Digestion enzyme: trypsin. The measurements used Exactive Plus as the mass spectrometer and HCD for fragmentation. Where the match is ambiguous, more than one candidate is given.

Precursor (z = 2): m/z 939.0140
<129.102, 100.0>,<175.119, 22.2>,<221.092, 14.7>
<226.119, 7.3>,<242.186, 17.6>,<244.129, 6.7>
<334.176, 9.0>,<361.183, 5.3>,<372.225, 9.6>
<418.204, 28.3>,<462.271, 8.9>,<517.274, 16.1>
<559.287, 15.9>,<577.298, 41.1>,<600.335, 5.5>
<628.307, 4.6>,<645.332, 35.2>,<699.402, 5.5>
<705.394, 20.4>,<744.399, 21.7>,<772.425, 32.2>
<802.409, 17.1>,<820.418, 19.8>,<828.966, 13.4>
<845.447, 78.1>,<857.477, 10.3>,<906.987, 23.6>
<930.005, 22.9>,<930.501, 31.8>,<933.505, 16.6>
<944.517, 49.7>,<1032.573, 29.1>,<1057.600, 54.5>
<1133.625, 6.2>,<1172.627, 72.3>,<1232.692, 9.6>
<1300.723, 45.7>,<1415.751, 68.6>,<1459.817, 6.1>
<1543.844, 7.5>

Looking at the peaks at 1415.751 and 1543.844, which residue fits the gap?
The peaks are 128.093 apart, matching lysine (K) with residue mass 128.095.

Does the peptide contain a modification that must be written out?
No modifications to list.

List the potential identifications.
* YGLKDKDLVTVQVGGER: high

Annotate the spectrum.
845.447 y8 | 1172.627 y11 | 1415.751 y13 | 1057.600 y10 | 944.517 y9 | 1300.723 y12 | 577.298 b5 | 645.332 y6 | 772.425 y14^2 | 930.501 parent-NH3^2 | 1032.573 b9 | 418.204 y4 | 930.005 parent-H2O^2 | 175.119 y1 | 744.399 y7 | 705.394 b6 | 820.418 b7 | 242.186 int(LK) | 802.409 b7-H2O | 933.505 b8 | 517.274 y5 | 559.287 b5-H2O | 221.092 b2 | 828.966 y15^2 | 857.477 y16^2 | 1232.692 b11 | 372.225 int(KDK) | 334.176 b3 | 462.271 b4 | 1543.844 y14 | 244.129 int(KD) | 1133.625 b10 | 1459.817 b13 | 361.183 y3 | 628.307 y6-NH3

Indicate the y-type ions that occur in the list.
y1, y3, y4, y5, y6, y7, y8, y9, y10, y11, y12, y13, y14, y15 and y16.

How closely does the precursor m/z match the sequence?
Calculation gives m/z 939.0100, hence an error of +4.3 ppm.

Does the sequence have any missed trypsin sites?
Count: 2. Location: after K4 and K6.